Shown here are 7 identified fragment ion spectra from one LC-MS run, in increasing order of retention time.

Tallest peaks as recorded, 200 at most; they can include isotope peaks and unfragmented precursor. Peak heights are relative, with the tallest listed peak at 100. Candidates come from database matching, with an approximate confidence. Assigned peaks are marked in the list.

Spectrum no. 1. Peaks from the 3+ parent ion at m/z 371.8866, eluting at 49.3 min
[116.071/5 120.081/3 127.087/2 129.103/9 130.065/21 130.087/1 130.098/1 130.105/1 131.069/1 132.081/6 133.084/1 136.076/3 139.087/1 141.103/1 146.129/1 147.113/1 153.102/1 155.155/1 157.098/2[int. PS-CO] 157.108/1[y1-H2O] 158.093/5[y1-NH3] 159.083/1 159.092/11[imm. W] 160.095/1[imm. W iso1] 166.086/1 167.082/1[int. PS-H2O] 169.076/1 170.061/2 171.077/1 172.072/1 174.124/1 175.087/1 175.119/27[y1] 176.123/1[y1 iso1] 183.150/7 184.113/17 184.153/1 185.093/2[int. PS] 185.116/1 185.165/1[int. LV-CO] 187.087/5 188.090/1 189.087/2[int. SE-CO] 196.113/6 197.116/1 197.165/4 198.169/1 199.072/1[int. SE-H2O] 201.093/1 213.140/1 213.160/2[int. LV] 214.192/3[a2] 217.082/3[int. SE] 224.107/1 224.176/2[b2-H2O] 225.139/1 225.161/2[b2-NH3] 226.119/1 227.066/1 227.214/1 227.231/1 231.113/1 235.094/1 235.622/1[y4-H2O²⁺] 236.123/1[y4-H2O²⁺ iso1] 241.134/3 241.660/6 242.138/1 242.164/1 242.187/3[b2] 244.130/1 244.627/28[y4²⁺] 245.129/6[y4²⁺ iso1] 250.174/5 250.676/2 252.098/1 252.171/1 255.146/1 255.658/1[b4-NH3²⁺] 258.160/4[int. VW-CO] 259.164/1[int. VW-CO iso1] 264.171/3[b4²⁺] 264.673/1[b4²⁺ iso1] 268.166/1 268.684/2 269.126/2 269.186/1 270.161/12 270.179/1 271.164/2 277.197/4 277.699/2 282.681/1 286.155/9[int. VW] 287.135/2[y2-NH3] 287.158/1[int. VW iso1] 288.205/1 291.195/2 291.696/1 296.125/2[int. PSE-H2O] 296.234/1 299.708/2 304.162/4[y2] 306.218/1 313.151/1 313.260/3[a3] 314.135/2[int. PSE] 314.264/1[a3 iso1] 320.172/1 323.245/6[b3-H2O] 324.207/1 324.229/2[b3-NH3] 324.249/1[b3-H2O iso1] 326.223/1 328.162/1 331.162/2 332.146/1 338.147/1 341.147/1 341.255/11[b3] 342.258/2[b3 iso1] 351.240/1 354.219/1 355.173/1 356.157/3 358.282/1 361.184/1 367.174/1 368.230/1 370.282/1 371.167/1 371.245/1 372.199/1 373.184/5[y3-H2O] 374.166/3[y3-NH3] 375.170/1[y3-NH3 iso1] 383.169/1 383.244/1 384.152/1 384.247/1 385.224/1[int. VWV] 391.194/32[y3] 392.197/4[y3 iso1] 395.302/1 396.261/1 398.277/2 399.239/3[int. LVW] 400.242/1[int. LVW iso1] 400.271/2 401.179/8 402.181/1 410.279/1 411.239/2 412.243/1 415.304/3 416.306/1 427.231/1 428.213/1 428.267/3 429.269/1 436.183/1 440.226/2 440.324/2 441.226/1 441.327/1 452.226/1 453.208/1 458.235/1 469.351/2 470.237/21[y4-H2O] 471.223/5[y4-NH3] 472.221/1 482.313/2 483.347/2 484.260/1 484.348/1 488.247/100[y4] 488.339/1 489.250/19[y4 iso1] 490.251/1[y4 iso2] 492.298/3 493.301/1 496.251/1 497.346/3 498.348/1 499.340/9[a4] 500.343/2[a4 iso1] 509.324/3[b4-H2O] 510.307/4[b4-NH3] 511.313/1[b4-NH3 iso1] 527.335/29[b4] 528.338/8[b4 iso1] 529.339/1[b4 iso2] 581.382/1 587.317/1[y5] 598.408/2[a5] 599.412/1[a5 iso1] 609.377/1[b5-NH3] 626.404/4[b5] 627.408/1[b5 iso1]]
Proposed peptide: KLVWVPSER
Assignment confidence: almost certain
Not ruled out: -
Chemical formula: C52H84N14O13; Bonds covered: 7 of 8; Observed mass: 1112.638 Da

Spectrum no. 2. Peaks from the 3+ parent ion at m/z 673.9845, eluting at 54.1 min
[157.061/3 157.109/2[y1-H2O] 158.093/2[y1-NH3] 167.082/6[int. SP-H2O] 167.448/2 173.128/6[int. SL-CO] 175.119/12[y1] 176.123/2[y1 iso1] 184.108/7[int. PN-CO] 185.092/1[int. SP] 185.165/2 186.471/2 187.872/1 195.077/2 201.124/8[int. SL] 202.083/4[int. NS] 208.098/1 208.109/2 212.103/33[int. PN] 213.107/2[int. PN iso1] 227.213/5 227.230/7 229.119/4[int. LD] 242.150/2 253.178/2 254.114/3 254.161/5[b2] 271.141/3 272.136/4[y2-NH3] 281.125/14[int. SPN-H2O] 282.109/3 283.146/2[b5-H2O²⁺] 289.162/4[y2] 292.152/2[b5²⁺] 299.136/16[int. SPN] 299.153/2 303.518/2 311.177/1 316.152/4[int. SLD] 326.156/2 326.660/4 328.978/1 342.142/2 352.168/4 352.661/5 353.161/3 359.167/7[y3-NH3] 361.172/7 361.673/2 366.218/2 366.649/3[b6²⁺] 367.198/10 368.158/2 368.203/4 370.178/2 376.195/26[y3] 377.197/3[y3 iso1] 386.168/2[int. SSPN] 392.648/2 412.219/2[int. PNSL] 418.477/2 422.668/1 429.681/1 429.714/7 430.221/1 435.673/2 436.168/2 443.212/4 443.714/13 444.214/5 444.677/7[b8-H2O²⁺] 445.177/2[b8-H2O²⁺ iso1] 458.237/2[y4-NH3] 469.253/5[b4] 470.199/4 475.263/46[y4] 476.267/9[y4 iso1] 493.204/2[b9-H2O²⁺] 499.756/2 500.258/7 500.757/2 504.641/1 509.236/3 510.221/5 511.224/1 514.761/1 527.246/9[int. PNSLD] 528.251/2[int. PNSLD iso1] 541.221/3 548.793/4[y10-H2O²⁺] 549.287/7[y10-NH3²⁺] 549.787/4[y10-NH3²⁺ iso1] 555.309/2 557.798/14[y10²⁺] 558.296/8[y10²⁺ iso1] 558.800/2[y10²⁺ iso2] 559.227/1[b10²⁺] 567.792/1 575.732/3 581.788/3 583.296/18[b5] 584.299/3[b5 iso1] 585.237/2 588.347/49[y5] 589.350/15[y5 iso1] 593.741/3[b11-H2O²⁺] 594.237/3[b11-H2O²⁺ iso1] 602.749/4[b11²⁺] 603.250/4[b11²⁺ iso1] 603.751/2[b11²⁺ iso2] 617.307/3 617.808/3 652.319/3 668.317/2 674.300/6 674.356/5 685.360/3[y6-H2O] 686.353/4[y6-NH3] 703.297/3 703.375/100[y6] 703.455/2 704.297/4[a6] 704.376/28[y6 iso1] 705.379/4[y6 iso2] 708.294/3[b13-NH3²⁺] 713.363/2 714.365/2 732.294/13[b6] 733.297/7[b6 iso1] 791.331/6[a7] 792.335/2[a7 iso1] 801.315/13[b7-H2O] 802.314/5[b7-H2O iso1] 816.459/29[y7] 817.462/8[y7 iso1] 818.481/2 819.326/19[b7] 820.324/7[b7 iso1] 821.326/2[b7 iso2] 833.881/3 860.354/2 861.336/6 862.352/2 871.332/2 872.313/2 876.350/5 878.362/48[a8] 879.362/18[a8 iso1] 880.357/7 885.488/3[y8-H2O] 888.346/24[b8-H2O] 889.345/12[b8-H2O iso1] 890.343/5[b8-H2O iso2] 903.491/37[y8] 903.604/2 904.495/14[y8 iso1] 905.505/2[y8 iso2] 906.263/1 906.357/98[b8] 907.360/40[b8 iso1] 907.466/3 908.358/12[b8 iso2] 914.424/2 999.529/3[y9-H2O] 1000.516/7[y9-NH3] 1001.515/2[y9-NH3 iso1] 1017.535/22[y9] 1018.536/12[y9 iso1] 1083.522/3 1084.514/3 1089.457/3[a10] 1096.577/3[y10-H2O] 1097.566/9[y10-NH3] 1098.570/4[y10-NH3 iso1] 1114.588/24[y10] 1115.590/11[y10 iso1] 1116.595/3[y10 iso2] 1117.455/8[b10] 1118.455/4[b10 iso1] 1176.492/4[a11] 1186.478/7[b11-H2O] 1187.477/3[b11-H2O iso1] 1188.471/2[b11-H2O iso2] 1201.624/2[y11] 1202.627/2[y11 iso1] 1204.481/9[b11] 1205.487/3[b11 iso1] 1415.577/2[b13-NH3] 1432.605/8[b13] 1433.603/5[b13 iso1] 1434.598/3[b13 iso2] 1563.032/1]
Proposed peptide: RPNTNC[+45.9877]SSPNSLDIVSNR
Assignment confidence: highly likely
Not ruled out: -
Observed mass: 2018.932 Da

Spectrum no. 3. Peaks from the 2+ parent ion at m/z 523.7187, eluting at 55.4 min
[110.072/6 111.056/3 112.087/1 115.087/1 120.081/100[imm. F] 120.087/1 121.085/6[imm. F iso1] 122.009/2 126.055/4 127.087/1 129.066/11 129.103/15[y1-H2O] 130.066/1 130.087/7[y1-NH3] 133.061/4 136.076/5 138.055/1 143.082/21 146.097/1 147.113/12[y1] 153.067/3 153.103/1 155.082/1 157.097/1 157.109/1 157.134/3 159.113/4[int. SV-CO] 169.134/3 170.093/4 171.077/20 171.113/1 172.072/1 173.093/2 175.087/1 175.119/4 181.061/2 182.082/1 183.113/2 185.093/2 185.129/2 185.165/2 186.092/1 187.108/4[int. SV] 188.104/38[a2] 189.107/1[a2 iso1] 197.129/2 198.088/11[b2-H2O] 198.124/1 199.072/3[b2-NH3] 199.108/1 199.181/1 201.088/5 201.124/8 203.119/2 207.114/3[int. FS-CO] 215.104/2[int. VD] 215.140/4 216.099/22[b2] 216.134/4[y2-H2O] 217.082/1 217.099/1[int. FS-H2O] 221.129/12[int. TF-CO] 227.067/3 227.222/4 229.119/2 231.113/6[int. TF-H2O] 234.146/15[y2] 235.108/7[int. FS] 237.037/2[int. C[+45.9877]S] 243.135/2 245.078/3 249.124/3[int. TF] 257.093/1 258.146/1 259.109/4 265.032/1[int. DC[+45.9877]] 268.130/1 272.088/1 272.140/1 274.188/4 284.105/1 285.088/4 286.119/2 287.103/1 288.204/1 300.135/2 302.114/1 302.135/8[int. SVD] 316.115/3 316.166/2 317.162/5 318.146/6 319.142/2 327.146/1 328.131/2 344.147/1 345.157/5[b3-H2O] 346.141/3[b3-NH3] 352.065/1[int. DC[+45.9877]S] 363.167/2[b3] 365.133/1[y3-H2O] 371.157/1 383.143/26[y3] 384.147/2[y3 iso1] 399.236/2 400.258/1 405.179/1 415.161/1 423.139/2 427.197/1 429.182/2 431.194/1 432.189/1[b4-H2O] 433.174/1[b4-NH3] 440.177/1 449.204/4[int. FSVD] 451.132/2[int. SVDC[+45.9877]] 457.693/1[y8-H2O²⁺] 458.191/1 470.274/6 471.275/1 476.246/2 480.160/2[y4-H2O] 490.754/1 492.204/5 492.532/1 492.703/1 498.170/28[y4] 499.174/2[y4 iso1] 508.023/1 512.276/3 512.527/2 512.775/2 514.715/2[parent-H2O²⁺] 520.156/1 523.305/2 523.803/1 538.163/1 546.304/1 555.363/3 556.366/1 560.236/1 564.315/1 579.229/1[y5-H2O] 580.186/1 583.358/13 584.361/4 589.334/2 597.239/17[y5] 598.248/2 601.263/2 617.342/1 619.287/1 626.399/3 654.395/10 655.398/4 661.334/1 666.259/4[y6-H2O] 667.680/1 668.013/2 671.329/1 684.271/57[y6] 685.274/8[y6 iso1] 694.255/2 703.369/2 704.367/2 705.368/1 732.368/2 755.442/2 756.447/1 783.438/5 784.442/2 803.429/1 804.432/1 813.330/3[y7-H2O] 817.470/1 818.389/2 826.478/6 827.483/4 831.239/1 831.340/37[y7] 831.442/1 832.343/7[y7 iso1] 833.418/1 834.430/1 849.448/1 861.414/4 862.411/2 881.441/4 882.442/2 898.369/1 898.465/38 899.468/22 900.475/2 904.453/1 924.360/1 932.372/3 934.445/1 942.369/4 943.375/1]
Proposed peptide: NTFSVDC[+45.9877]SK
Assignment confidence: highly likely
Not ruled out: -
Observed mass: 1045.423 Da

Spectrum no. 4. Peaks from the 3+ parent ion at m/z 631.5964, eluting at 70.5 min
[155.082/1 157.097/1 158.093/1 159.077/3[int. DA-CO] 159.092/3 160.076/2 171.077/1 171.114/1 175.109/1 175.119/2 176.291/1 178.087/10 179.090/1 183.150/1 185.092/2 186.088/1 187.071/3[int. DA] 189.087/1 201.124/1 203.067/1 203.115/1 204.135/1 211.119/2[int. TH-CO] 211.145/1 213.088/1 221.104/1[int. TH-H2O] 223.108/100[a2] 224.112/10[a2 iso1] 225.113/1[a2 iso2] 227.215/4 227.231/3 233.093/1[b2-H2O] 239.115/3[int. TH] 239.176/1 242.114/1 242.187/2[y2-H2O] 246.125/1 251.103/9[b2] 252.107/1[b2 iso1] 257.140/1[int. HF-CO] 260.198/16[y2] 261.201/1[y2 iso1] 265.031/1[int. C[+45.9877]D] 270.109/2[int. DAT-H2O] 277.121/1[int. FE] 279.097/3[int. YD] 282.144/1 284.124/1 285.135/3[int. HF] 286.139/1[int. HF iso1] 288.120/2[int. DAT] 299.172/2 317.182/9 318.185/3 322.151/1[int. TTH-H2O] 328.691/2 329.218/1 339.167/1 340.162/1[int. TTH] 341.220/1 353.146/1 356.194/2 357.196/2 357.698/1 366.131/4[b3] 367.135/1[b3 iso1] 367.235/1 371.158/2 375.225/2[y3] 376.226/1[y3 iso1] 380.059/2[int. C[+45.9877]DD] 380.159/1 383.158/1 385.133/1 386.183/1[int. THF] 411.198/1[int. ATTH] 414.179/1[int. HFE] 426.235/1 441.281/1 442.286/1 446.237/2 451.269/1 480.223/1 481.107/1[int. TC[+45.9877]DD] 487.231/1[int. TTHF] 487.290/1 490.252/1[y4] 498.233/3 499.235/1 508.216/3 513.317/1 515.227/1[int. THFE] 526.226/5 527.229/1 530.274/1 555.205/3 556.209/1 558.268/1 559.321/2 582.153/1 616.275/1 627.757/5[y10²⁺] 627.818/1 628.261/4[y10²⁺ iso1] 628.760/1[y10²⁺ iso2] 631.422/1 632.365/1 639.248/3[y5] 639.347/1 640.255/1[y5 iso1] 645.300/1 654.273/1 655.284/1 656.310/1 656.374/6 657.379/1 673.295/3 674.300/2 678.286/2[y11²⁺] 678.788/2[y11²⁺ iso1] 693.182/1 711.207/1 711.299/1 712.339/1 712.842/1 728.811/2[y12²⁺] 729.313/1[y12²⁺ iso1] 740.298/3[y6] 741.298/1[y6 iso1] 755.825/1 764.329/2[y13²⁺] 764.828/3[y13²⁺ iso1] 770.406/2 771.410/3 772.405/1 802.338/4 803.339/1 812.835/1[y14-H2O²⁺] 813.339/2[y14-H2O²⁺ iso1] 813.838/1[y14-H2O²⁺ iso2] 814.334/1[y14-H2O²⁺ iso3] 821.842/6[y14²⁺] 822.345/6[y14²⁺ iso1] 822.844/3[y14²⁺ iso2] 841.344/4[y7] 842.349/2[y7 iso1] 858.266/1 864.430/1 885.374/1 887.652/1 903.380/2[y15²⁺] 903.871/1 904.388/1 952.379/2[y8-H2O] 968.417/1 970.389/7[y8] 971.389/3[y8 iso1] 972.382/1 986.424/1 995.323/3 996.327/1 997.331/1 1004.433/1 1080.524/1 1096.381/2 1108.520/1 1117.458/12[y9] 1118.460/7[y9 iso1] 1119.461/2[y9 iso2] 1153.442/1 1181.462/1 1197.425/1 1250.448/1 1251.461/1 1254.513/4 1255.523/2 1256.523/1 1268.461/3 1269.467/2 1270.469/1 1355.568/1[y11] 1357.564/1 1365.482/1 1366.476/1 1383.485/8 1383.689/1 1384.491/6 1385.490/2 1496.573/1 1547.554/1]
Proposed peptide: SYDATTHFETTC[+45.9877]DDIK
Assignment confidence: highly likely
Not ruled out: -
Observed mass: 1891.767 Da

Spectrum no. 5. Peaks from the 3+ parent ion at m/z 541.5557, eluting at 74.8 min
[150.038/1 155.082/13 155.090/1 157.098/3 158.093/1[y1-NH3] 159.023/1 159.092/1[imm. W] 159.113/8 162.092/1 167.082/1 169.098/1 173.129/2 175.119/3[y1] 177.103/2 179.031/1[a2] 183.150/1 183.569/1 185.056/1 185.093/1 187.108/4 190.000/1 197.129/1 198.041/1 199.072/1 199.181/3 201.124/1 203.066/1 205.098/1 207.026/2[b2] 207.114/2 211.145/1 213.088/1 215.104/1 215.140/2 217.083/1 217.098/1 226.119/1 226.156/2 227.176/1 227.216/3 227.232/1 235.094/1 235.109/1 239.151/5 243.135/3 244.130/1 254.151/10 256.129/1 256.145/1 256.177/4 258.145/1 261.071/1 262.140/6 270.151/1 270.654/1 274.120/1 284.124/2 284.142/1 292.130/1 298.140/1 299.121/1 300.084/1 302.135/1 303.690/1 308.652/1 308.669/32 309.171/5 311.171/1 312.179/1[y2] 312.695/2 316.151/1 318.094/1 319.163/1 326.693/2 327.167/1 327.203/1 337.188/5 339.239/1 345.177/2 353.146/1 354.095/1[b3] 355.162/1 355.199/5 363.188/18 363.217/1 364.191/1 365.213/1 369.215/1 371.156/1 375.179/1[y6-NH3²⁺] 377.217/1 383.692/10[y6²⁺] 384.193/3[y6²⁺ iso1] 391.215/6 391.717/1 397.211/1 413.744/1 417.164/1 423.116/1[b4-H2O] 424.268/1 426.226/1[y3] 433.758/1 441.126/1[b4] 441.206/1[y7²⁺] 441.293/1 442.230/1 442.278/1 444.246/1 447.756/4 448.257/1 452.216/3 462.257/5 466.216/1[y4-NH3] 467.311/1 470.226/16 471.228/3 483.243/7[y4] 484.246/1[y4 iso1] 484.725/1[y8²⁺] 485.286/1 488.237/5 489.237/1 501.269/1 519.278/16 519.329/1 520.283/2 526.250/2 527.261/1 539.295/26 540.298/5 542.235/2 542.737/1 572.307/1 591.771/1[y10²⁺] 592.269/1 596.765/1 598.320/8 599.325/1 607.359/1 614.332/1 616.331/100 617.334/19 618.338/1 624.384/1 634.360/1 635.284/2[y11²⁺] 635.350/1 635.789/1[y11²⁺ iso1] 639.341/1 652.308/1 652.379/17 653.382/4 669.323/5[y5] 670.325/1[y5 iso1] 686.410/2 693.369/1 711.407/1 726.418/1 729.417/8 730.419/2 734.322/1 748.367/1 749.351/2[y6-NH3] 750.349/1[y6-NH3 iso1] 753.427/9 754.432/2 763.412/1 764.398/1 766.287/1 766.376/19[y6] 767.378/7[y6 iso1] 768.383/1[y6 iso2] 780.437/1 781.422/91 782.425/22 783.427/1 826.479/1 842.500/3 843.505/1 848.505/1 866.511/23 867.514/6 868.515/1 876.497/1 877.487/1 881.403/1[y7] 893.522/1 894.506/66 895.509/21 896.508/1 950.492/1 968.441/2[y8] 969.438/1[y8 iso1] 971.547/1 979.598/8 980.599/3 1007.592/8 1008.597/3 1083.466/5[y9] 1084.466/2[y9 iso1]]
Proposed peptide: C[+45.9877]GFSVDSDPWGNHR
Assignment confidence: highly likely
Not ruled out: -
Observed mass: 1621.645 Da

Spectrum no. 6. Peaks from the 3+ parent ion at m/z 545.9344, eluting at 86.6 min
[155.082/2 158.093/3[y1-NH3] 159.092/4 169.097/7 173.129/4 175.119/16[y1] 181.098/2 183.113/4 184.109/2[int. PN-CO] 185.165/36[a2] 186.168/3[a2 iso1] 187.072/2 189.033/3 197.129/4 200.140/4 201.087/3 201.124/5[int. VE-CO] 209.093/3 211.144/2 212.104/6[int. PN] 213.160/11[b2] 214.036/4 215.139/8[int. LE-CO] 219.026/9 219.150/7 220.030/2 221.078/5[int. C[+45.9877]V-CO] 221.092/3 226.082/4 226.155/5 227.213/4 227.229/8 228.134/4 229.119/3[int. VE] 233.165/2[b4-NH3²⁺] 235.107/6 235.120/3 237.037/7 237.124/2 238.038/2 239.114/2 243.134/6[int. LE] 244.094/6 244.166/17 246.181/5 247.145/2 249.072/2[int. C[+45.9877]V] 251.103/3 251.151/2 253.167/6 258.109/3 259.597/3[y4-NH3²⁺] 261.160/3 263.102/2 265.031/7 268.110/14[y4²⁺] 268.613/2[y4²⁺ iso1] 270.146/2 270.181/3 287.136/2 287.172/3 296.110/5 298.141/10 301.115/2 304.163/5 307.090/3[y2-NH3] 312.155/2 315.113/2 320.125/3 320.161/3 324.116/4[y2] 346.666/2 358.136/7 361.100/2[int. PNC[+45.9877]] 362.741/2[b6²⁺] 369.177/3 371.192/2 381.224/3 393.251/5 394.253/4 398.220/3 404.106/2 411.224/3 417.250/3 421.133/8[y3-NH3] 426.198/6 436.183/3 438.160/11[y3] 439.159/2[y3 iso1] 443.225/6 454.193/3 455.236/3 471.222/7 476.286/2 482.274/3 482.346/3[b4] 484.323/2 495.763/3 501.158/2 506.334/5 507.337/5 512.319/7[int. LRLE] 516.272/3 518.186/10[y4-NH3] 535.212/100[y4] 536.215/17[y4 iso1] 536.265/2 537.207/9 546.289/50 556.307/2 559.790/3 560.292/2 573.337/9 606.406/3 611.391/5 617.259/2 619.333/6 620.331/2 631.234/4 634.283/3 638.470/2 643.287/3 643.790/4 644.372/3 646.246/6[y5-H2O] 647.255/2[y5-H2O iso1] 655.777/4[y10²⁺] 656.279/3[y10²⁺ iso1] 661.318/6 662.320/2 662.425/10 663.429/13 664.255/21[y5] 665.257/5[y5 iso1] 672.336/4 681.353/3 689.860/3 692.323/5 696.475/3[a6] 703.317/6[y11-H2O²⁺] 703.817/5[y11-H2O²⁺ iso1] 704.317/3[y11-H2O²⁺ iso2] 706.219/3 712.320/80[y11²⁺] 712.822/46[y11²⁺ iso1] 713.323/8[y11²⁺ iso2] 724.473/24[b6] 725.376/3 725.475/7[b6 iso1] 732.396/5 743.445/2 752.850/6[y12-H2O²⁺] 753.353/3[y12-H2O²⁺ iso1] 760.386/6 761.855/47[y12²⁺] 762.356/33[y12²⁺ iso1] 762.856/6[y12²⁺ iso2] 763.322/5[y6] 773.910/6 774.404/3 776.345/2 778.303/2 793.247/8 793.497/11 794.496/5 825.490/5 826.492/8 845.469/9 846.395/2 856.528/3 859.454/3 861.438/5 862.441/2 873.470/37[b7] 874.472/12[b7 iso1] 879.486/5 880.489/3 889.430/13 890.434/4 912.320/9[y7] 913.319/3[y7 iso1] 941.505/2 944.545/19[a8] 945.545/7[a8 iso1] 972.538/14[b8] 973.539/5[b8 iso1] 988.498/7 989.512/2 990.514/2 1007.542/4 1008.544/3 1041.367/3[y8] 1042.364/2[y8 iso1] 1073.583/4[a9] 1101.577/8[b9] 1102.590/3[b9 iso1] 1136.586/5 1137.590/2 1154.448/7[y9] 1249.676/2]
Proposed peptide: IVLRLEC[+45.9877]VEPNC[+45.9877]R
Assignment confidence: highly likely
Not ruled out: -
Observed mass: 1634.781 Da

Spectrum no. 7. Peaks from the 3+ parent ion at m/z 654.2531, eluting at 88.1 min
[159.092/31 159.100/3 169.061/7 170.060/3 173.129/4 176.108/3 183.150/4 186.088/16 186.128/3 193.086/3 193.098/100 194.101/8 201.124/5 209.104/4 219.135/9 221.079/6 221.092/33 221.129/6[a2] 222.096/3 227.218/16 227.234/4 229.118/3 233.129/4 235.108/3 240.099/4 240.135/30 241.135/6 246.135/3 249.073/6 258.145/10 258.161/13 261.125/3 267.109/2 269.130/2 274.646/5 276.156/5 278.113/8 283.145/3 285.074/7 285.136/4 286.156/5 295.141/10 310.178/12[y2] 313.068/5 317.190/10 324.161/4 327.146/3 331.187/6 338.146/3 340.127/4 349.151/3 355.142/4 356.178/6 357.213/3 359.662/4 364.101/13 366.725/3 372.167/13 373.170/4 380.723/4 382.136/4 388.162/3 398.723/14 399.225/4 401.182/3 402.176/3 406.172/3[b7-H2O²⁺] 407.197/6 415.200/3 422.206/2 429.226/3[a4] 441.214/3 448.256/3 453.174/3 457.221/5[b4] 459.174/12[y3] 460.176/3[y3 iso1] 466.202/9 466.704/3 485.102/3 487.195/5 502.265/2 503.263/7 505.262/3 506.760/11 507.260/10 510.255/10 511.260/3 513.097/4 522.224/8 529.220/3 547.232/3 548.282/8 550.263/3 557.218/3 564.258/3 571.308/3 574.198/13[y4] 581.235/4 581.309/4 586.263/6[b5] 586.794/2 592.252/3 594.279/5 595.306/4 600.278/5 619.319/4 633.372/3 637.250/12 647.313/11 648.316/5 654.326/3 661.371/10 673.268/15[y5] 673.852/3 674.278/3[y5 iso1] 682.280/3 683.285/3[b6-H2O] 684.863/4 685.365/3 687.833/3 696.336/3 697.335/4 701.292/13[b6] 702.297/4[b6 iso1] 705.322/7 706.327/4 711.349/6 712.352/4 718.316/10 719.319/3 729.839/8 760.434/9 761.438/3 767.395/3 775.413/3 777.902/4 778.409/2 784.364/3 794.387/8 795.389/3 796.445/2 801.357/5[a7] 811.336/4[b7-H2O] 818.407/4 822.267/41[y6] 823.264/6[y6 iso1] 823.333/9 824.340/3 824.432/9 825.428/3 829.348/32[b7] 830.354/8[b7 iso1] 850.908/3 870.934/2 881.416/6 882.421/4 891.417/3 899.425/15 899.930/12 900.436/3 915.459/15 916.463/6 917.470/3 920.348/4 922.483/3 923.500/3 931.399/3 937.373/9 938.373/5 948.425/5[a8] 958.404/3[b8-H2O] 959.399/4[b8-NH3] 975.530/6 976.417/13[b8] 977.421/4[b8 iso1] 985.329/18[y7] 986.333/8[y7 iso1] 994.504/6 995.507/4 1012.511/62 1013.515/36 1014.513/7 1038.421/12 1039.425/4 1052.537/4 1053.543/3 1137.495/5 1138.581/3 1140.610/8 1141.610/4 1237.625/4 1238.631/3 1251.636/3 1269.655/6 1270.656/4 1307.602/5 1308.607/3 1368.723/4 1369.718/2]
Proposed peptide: FTAHEDQFYC[+45.9877]VDC[+45.9877]YK
Assignment confidence: highly likely
Not ruled out: -
Observed mass: 1959.737 Da
Probably mixed in: GYGQWVEKPPISDHFSI (3+, m/z 654.00): 219.135 -> y2, 221.092 -> b2, 278.113 -> b3, 503.263 -> y4, 592.252 -> b5, 705.322 -> y6, 818.407 -> y7, 915.459 -> y8, 1012.511 -> y9, 1140.610 -> y10, 1269.655 -> y11, 1368.723 -> y12

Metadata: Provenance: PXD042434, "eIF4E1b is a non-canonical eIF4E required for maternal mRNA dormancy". Source organism: Danio rerio. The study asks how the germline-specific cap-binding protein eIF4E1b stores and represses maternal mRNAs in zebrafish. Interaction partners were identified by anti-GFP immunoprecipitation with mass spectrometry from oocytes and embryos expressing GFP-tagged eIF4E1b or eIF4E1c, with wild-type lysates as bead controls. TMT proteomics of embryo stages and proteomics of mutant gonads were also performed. Protease: trypsin. Dissociation method: HCD.